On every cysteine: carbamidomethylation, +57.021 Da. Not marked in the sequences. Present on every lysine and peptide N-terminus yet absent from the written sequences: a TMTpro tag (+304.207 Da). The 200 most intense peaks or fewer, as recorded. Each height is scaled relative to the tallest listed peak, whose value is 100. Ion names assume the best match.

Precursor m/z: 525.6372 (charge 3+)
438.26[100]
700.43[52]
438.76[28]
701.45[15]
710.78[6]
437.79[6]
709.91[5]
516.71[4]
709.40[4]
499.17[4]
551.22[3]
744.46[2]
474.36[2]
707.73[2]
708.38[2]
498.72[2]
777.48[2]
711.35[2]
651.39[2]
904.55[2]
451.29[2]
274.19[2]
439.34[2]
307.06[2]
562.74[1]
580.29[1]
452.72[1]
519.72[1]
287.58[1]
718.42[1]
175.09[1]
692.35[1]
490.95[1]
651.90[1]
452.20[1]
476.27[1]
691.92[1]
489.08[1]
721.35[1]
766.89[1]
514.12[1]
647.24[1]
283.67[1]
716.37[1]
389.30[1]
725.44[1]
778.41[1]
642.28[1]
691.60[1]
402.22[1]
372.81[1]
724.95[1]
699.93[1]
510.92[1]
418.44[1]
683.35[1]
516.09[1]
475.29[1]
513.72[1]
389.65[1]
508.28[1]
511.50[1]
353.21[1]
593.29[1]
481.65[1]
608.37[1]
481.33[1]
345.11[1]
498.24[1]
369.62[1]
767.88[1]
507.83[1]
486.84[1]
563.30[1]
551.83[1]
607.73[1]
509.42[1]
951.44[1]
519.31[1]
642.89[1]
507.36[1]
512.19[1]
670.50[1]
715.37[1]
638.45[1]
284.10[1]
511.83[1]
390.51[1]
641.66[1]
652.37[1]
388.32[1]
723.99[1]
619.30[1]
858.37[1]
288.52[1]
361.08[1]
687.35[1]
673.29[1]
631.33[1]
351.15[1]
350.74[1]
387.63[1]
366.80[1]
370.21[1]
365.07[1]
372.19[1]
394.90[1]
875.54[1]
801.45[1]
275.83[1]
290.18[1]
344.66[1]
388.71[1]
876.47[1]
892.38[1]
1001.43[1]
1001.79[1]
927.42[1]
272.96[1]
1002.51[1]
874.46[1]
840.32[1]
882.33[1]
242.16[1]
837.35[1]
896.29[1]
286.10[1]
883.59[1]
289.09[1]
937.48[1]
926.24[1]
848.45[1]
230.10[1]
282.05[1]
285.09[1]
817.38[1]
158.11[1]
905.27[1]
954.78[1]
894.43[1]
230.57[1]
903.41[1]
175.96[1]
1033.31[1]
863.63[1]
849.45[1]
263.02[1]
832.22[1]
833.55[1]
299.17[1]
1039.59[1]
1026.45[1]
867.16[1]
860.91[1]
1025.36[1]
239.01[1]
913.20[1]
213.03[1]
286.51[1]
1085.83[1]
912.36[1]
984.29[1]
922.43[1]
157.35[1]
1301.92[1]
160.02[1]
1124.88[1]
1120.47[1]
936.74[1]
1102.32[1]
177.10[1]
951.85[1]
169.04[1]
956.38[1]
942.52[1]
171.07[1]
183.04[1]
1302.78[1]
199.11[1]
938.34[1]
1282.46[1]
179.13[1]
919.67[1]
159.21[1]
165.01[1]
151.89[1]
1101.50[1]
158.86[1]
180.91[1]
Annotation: 474.36 = y4, 700.43 = y6, 438.26 = b4^2, 551.22 = b6^2, 475.29 = y4 iso1, 701.45 = y6 iso1
ID: LRWDPELSVR [very strong]
Modifications: only the fixed ones; Precursor error: -0.2 ppm; Backbone bonds with an ion: 2 of 9; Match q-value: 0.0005; Protein: Uncharacterized protein (KY5_4895, A0A291QEN5); Location: 461-470; Neutral mass: 1573.890 Da; Stretches of unproven order: L1-D4, P5-E6, L7-R10

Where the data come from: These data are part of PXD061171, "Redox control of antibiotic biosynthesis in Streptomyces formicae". Material from Streptomyces formicae was analysed. Sample details: material: whole-cell biomass; medium: SFM agar; time: 5 days growth. Digestion: trypsin. Instrument and fragmentation method: Orbitrap Eclipse, CID. The fragment scans are low resolution (about ±0.5 m/z).